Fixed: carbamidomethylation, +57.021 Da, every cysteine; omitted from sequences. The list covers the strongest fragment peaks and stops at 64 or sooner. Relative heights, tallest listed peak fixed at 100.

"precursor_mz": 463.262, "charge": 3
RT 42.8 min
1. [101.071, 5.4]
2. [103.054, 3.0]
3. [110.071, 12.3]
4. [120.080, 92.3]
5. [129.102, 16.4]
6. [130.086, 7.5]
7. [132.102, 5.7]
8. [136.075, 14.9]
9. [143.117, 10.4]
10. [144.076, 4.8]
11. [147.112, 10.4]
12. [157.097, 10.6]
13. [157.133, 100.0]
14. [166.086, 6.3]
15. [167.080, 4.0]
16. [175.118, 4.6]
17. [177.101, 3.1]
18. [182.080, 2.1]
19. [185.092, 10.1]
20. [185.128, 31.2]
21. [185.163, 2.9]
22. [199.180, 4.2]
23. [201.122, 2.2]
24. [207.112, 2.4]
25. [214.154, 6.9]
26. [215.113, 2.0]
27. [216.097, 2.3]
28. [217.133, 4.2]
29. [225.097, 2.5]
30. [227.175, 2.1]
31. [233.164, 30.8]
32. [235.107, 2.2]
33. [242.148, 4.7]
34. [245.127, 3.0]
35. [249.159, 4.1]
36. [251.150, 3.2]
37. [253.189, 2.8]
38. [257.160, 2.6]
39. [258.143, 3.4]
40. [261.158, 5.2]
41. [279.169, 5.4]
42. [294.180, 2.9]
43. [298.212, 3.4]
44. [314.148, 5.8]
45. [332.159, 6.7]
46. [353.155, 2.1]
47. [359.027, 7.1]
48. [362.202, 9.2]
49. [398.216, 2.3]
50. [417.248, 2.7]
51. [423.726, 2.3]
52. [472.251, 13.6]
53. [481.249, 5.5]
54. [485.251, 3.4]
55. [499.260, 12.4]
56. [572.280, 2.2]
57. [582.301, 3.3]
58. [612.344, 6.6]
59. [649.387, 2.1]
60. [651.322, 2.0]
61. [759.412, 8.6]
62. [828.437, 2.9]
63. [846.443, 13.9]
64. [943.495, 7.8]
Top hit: AILFPSFIHSQK 80%; alternatively ALLFPSFIHSQK 20%
The I/L forms fit the peaks equally well.
Precursor neutral mass: 1386.764 Da
Ions assigned for the leading candidate:
ion	m/z
imm. Q	101.071
imm. H	110.071
imm. F	120.080
y(1)-18	129.102
y(1)-17	130.086
y(1)	147.112
int. PS-28	157.097
a(2)	157.133
int. PS-18	167.080
int. PS	185.092
b(2)	185.128
int. IL-28	199.180
int. SF-28	207.112
int. SQ	216.097
int. FP-28	217.133
int. HS	225.097
int. IL	227.175
int. LF-28	233.164
int. SF	235.107
int. FP	245.127
int. IH	251.150
y(2)-18	257.160
y(2)-17	258.143
int. LF	261.158
b(3)	298.212
int. FPS-18	314.148
int. FPS	332.159
int. HSQ	353.155
y(3)	362.202
int. FIH	398.216
y(7)^2+	423.726
y(8)^2+	472.251
y(4)-18	481.249
int. SFIH	485.251
y(4)	499.260
int. PSFIH	582.301
y(5)	612.344
y(6)	759.412
y(7)-18	828.437
y(7)	846.443
y(8)	943.495

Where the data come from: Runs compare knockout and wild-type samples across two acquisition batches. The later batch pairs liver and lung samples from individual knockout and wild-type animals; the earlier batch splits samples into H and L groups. Proteolytic enzyme: trypsin. Fragmentation | HCD.